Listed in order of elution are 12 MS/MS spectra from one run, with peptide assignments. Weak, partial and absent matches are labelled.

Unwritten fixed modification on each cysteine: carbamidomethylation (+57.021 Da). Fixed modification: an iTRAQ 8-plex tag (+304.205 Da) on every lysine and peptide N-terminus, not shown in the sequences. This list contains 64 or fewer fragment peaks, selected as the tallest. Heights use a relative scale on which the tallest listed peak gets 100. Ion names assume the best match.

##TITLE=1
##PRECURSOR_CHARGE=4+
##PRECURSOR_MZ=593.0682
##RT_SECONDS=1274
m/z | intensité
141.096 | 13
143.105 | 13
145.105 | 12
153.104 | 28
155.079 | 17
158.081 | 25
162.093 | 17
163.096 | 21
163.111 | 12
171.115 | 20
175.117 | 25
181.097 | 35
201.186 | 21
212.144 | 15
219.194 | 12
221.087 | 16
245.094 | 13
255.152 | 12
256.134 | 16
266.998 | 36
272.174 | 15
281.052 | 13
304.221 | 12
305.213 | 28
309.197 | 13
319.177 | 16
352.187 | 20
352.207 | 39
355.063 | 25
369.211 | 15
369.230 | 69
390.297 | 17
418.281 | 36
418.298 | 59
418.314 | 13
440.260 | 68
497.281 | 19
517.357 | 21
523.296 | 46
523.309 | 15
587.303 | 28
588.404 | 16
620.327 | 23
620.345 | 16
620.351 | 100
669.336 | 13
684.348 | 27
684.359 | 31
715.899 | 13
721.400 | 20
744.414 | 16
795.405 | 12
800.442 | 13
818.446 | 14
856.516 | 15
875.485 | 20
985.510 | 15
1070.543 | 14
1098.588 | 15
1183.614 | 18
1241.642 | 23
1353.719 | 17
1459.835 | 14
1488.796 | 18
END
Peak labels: 175.117 is y1 +R, 272.174 is y2 +P, 369.230 is y3 +P, 440.260 is y4 +A, 587.303 is y5 +M(ox), 684.348 is y6 +P, 418.298 is b1 +I, 517.357 is b2 +V, 588.404 is b3 +A, 715.899 is b11 2+, 744.414 is b12 2+ +G, 523.296 is y5-CH4SO, 620.351 is y6-CH4SO, 721.400 is y7-CH4SO, 856.516 is b5-NH3, 390.297 is a1, 305.213 is cleaved tag
Proposed sequence: IVAERPGTNSTGPTPM(ox)APPR
Match confidence: high, 99%

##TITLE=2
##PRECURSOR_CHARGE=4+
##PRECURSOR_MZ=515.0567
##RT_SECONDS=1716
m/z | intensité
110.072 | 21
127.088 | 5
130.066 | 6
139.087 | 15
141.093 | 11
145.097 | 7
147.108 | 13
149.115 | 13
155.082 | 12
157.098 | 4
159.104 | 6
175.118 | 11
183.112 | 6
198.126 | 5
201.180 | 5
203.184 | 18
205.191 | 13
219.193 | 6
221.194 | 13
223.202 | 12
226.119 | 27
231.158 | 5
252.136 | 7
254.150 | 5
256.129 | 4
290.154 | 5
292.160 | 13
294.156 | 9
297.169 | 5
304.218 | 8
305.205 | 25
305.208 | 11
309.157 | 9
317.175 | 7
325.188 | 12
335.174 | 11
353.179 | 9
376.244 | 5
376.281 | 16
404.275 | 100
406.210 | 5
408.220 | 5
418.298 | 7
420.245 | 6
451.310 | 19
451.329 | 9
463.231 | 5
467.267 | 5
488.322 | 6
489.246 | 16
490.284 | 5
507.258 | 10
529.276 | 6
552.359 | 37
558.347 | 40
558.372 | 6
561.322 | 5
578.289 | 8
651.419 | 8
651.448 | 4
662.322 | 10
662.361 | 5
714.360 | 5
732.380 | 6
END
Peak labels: 451.310 is y1 +K, 552.359 is y2 +T, 404.275 is b1 +V, 558.347 is b3 +PG, 376.281 is a1, 252.136 is int. PGP, 256.129 is int. PGT, 309.157 is int. GPPG, 325.188 is int. PQV, 406.210 is int. PGPPG, 507.258 is int. PGPPGT, 578.289 is int. PPGTPQ
Proposed sequence: VPGPPGTPQVTAVTK
Match confidence: fairly high, 90%

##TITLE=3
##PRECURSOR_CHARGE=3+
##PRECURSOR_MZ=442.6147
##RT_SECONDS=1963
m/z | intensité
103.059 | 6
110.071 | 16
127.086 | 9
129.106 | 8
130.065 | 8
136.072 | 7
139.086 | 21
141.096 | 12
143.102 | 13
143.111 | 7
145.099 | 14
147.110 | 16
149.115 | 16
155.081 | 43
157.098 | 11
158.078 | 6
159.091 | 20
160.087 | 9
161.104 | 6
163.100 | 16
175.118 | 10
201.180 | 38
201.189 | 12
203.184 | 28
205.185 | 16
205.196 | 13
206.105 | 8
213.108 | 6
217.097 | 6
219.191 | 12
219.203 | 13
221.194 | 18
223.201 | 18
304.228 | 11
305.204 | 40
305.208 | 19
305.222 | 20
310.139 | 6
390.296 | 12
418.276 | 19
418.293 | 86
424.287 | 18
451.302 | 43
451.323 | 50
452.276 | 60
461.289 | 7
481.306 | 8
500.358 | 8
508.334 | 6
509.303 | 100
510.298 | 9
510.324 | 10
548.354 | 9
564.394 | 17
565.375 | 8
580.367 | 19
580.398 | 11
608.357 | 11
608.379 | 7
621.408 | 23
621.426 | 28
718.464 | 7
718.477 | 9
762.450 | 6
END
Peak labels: 451.323 is y1 +K, 564.394 is y2 +L, 621.426 is y3 +G, 718.477 is y4 +P, 452.276 is b1 +F, 509.303 is b2 +G, 608.379 is b3 +V, 762.450 is b5 +PG, 424.287 is a1, 481.306 is a2, 580.367 is a3
Proposed sequence: FGVPGLK
Match confidence: high, 99%

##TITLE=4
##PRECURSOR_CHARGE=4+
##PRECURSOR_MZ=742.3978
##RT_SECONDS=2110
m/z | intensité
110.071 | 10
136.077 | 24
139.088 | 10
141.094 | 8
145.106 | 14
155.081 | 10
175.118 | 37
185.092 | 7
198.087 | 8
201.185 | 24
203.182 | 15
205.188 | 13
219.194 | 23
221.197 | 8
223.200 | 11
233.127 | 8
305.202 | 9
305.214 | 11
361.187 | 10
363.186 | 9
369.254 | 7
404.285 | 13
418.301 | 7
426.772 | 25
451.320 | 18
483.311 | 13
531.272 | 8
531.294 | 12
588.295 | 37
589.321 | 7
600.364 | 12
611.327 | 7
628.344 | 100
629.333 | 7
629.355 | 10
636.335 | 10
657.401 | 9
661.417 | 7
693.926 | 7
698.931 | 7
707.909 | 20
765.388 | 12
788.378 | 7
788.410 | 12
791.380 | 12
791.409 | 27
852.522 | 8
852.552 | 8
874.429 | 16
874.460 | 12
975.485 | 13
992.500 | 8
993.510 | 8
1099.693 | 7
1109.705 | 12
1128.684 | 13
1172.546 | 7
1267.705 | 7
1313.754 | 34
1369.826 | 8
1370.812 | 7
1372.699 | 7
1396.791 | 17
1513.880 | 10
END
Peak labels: no assignments
Proposed sequence: no reliable match

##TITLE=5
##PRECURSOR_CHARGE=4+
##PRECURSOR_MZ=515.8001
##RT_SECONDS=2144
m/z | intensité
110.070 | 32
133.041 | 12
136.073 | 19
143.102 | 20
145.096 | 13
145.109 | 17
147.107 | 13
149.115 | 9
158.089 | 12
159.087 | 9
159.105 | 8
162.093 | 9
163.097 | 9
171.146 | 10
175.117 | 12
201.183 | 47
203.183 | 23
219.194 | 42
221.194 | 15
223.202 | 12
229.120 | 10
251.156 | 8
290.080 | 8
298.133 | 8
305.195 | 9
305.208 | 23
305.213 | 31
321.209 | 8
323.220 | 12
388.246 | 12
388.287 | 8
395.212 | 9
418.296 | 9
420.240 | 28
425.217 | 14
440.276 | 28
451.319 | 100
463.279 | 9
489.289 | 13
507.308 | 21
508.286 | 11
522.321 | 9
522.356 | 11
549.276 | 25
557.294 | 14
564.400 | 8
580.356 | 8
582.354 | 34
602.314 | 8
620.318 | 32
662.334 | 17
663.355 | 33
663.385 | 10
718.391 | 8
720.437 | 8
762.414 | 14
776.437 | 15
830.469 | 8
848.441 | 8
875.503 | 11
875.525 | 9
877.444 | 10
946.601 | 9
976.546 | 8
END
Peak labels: 451.319 is y1 +K, 522.356 is y2 +A, 420.240 is b1 +D, 549.276 is b2 +E, 620.318 is b3 +A, 877.444 is b6 +VSA, 557.294 is b8 2+ +VH, 602.314 is b3-H2O, 110.070 is imm(H), 305.213 is cleaved tag
Proposed sequence: DEAVSAVHLIQAAK
Match confidence: medium, 65%

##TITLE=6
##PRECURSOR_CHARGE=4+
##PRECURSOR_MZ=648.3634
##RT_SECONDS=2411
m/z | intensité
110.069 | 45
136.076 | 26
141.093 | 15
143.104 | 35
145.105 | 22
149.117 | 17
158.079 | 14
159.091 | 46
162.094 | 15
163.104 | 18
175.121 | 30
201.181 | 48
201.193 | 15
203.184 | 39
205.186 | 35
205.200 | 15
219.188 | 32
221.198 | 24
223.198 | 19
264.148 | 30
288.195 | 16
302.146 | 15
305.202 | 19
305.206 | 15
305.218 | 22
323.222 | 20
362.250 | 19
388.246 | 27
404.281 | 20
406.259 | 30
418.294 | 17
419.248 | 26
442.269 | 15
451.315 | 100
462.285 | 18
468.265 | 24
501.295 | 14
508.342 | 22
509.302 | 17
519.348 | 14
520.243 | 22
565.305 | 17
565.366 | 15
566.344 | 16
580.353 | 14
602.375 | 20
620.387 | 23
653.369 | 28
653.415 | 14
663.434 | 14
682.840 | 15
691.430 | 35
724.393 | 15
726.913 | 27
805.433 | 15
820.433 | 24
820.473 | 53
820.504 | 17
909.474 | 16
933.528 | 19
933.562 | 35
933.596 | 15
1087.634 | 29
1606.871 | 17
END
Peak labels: 451.315 is y1 +K, 566.344 is y2 +D, 653.369 is y3 +S, 419.248 is y5 2+ +LA, 406.259 is b1 +T, 519.348 is b2 +I, 620.387 is b3 +T, 691.430 is b4 +A, 820.473 is b5 +E, 933.562 is b6 +I, 1087.634 is b8 +PG, 726.913 is b11 2+ +HLD, 1606.871 is b13 +PG, 820.433 is y13-H2O 2+, 602.375 is b3-H2O, 663.434 is a4, 110.069 is imm(H)
Proposed sequence: TITAEIPGHLDPGFLASDK
Match confidence: high, 99%

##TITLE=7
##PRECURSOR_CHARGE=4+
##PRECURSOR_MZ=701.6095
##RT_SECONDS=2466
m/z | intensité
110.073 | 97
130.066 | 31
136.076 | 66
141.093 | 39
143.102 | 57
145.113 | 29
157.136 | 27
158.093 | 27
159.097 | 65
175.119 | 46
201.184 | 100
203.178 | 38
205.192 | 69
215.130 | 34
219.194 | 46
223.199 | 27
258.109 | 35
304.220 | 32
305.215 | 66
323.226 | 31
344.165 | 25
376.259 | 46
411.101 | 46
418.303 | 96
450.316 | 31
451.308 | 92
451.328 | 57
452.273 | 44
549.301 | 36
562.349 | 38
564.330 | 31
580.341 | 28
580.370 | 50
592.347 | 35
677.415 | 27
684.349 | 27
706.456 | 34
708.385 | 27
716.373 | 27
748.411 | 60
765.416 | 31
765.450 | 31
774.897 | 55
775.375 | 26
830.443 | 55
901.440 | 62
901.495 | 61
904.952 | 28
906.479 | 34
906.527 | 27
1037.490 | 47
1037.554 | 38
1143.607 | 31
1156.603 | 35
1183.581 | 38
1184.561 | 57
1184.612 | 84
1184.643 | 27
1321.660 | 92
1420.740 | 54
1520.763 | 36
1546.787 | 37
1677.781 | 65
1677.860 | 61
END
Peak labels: 451.328 is y1 +K, 580.370 is y2 +E, 765.450 is y4 +GQ, 418.303 is b1 +L, 1037.554 is b8, 1184.612 is b9 +F, 1321.660 is b10 +H, 1420.740 is b11 +V, 774.897 is b12 2+ +Q, 1677.860 is b13 +E, 904.952 is b14 2+ +M, 562.349 is y2-H2O, 1184.561 is y19-H2O 2+, 110.073 is imm(H), 305.215 is cleaved tag
Proposed sequence: LSSGGAEMFHVQEMMVGQEK
Match confidence: fairly high, 90%

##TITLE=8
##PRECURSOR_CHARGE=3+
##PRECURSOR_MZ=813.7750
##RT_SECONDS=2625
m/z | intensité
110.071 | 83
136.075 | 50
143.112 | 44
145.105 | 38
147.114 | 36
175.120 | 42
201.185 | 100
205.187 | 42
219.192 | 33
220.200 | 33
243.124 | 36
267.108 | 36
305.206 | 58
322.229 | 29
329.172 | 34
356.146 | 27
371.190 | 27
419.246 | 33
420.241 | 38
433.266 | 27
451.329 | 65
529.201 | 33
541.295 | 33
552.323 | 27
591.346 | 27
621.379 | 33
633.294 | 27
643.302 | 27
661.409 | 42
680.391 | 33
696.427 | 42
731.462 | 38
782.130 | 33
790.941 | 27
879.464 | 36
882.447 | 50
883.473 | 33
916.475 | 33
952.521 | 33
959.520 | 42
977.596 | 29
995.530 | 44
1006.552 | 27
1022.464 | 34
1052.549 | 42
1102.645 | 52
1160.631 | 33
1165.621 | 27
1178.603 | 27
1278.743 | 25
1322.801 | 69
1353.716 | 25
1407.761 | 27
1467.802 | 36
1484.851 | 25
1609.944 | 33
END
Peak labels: 420.241 is b1 +D, 680.391 is b3 +FI, 882.447 is b5 +DS, 995.530 is b6 +L, 1052.549 is b7 +G, 1165.621 is b8 +L, 1278.743 is b9 +L, 110.071 is imm(H)
Proposed sequence: DFIDSLGLLHEQNMAK
Match confidence: fairly high, 90%

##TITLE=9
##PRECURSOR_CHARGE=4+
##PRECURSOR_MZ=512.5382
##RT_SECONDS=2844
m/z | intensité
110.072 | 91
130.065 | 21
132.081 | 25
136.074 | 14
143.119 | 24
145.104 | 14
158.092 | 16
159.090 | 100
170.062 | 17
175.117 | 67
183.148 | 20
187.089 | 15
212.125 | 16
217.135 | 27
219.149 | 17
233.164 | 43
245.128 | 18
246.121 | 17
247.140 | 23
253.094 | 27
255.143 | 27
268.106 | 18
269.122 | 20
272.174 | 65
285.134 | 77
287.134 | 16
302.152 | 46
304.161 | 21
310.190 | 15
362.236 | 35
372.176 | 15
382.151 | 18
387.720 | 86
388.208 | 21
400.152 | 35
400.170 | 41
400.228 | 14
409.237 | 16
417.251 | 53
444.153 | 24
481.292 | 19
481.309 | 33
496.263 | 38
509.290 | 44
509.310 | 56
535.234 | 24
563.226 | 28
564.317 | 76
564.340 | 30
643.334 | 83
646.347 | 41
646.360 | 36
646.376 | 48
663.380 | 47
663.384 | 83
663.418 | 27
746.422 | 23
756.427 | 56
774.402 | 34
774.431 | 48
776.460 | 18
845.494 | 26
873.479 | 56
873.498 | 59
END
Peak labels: 175.117 is y1 +R, 304.161 is y2 +E, 417.251 is y3 +I, 564.317 is y4 +F, 663.384 is y5 +V, 776.460 is y6 +I, 362.236 is b1 +G, 509.310 is b2 +F, 646.360 is b3 +H, 774.431 is b4 +Q, 387.720 is b4 2+, 873.479 is b5 +V, 158.092 is y1-NH3, 287.134 is y2-NH3, 481.309 is a2, 845.494 is a5, 302.152 is int. PFG, 110.072 is imm(H)
Proposed sequence: GFHQVPFGPIVFIER
Match confidence: high, 99%

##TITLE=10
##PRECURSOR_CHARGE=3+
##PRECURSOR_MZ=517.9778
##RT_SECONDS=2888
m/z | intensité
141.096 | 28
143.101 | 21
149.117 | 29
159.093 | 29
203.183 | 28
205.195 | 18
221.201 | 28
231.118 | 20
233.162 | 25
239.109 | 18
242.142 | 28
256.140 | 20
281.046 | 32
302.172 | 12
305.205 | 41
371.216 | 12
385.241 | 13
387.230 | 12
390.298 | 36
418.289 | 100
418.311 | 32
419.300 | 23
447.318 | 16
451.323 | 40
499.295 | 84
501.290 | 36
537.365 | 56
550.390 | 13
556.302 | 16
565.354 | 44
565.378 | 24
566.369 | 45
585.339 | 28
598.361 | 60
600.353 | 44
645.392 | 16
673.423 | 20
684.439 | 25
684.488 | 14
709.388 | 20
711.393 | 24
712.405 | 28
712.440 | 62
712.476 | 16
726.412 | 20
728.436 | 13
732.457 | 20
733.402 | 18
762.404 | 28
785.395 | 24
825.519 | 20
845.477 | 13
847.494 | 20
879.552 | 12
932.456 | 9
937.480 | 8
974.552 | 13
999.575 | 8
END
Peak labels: no assignments
Proposed sequence: no confident match

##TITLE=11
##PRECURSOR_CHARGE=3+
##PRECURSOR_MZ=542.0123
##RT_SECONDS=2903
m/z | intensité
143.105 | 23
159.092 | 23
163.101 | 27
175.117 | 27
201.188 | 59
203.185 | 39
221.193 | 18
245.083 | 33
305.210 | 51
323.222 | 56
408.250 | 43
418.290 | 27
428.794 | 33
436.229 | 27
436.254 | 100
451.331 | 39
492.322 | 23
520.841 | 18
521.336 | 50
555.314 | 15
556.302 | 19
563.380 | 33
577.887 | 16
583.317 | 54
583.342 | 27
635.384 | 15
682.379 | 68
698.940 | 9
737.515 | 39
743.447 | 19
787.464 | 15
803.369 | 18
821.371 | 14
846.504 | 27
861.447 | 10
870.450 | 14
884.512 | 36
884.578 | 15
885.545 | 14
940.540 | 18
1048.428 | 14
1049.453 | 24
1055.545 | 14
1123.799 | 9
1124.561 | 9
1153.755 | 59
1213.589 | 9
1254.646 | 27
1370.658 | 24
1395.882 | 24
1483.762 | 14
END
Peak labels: 737.515 is b1 +K, 884.578 is b2 +F, 492.322 is b3 2+ +V, 520.841 is b4 2+ +G, 1153.755 is b5 +L, 1395.882 is b7 +LE, 305.210 is cleaved tag
Proposed sequence: KFVGLLELP
Match confidence: fairly high, 90%

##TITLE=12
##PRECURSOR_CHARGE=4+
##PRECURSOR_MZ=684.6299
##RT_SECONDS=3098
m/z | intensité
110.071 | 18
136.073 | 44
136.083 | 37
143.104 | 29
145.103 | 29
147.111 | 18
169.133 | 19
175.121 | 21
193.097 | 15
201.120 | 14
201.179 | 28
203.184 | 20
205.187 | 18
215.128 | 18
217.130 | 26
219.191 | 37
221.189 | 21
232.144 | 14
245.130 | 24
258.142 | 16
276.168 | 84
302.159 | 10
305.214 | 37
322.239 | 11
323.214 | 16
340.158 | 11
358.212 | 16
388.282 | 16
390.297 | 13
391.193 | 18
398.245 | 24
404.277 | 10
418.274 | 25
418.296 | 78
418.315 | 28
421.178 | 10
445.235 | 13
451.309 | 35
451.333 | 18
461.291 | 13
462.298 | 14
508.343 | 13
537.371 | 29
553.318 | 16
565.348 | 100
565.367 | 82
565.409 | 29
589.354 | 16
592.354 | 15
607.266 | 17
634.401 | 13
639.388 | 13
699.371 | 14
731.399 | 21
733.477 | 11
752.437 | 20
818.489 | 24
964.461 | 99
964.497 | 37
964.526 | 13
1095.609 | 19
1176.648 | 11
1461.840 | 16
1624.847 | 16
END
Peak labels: 175.121 is y1 +R, 276.168 is y2 +T, 391.193 is y3 +D, 607.266 is y5 +SE, 964.461 is y8 +PFL, 418.296 is b1 +L, 565.367 is b2 +F, 1095.609 is b7, 390.297 is a1, 537.371 is a2, 358.212 is int. PFL, 136.073 is imm(Y), 305.214 is cleaved tag
Proposed sequence: LFPVGYNLMKPFLSEDTR
Match confidence: fairly high, 90%

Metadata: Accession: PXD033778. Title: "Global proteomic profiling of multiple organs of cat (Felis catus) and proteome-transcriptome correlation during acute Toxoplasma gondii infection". Sampled organism(s): Felis catus. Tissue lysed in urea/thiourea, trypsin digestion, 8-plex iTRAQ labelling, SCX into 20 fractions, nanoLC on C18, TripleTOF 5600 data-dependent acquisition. Sample conditions: time: 7 days post-infection. The protease used was trypsin. These spectra were measured on TripleTOF 5600.